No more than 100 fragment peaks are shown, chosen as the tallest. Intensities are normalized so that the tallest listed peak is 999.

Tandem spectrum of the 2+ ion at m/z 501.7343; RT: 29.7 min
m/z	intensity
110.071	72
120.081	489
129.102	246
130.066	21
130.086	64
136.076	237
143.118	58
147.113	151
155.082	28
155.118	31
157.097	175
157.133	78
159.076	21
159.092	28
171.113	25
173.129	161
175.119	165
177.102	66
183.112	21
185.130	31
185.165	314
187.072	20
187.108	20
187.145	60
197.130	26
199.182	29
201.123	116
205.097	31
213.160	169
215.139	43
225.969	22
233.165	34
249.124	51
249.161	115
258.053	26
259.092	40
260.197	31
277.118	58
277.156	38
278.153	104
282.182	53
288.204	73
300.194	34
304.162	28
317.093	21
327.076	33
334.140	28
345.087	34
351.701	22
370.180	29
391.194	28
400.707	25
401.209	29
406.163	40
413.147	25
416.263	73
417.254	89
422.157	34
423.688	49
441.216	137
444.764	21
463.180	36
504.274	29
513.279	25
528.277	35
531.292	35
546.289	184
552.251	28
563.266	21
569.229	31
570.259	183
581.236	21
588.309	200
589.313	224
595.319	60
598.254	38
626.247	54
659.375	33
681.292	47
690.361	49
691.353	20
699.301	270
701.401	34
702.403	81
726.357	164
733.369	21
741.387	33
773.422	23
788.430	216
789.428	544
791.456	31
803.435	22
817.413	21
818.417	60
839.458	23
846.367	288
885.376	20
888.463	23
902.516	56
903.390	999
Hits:
  VGFEEYMK, 0.99
Theoretical neutral mass: 1001.4528 Da
Precursor error: +1.2 ppm
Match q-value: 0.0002
Peak annotations: imm F = 120.081; a2 = 129.102; y1-NH3 = 130.086; imm Y = 136.076; y1 = 147.113; b2 = 157.097; int GF-CO = 177.102; int GF = 205.097; int EE = 259.092; y4-NH3++ = 277.118; y2 = 278.153; b3 = 304.162; int GFE = 334.140; int FEE = 406.163; int EEY = 422.157; y6++ = 423.688; y3 = 441.216; int GFEE = 463.180; y4-H2O = 552.251; y4 = 570.259; y5-H2O = 681.292; y5 = 699.301; y6 = 846.367; y7-H2O = 885.376; y7 = 903.390
Likely interfering peptide: VLSIGDGIAR/2 at m/z 500.79, with y1 = 175.119; b2 = 213.160; b3 = 300.194; y4 = 416.263; y5 = 531.292; y6 = 588.309; y8 = 788.430

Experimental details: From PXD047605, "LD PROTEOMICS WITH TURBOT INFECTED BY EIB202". Sample organism: Scophthalmus maximus. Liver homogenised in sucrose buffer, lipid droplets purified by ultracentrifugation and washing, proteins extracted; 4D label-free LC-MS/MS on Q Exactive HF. Recorded for this sample: material: liver lipid droplets; time: 48 hours post-injection; treatment: PBS injection (control). The protease used was trypsin. Instrument: Q Exactive HF; fragmentation: HCD.